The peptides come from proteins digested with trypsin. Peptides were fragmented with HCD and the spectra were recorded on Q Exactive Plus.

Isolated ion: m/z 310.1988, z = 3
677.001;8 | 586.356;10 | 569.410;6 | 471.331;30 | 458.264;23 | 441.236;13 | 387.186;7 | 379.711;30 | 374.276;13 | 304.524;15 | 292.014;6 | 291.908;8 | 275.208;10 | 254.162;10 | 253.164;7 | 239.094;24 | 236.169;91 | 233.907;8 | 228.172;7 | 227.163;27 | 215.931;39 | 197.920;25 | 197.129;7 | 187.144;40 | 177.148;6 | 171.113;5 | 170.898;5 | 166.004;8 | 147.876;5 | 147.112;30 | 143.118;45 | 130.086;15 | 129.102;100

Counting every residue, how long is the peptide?
8 residues long.

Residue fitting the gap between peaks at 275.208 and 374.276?
The interval measures 99.068 and matches valine (V), residue mass 99.068.

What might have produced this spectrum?
KTLDPVKK
Probability correct: 0.99

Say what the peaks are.
- y1, 147.11
- y2, 275.21
- y3, 374.28
- y4, 471.33
- y4 2+, 236.17
- y5, 586.36
- b4, 458.26
- y1-H2O, 129.10
- y1-NH3, 130.09
- b4-NH3, 441.24
- precursor-NH3 3+, 304.52

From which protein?
Luminal-binding protein 2 (bip2, Q8T869), residues 340 to 347.